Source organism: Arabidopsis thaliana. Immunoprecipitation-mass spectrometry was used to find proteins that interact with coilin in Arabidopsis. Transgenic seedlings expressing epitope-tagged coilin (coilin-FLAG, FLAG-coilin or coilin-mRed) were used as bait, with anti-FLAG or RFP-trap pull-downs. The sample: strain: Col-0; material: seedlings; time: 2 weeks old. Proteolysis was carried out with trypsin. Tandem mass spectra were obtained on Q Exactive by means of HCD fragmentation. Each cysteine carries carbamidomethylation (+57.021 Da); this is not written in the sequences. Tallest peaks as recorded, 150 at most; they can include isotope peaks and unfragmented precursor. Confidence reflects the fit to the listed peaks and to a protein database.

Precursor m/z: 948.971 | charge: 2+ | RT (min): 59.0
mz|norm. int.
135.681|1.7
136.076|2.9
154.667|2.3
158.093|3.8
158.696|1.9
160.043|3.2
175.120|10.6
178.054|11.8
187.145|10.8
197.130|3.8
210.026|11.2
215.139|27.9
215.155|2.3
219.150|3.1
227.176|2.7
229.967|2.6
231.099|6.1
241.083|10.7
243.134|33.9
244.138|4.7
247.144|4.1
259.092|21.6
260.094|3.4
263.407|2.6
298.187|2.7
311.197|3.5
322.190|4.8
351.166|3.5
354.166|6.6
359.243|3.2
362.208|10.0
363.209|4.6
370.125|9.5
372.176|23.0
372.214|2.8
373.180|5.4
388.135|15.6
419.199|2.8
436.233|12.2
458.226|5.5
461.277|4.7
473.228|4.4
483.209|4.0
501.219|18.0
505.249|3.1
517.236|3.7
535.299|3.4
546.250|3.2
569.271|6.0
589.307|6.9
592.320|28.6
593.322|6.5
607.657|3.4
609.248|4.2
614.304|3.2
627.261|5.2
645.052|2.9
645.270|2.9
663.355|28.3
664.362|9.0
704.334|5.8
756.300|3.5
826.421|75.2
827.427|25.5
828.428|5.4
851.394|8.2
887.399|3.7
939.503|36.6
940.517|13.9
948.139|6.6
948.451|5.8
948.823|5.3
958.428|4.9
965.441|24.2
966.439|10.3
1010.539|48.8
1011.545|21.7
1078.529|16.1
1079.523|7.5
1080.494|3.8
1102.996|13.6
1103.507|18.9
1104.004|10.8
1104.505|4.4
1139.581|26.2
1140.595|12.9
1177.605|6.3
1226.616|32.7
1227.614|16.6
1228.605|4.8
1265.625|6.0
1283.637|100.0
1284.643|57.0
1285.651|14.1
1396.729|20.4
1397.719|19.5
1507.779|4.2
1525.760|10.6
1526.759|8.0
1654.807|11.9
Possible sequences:
1) IEEELGSEAIYAGVNFR (confidence 0.99)
Molecular formula: C84H129N21O29
Calculated mass: 1895.9265 Da
Intensity explained: 71%
Backbone bonds with an ion: 15 of 16
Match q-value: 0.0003
Order taken from the database: I1-E2
Fragment annotation:
* 175.120 = y1
* 322.190 = y2
* 436.233 = y3
* 535.299 = y4
* 592.320 = y5
* 663.355 = y6
* 826.421 = y7
* 939.503 = y8
* 1010.539 = y9
* 1139.581 = y10
* 1226.616 = y11
* 1283.637 = y12
* 1396.729 = y13
* 1525.760 = y14
* 1654.807 = y15
* 243.134 = b2
* 372.176 = b3
* 501.219 = b4
* 614.304 = b5
* 887.399 = b8
* 958.428 = b9
* 158.093 = y1-NH3
* 419.199 = y3-NH3
* 1265.625 = y12-H2O
* 354.166 = b3-H2O
* 483.209 = b4-H2O
* 215.139 = a2
* 231.099 = internal-EE-CO
* 241.083 = internal-EE-H2O
* 259.092 = internal-EE
* 370.125 = internal-EEE-H2O
* 388.135 = internal-EEE
* 136.076 = imm. Y
* 244.138 = b2 13C
* 260.094 = internal-EE 13C
* 373.180 = b3 13C
* 593.322 = y5 13C
* 664.362 = y6 13C
* 827.427 = y7 13C
* 828.428 = y7 13C2
* 1011.545 = y9 13C
* 1140.595 = y10 13C
* 1227.614 = y11 13C
* 1284.643 = y12 13C
* 1285.651 = y12 13C2
* 1526.759 = y14 13C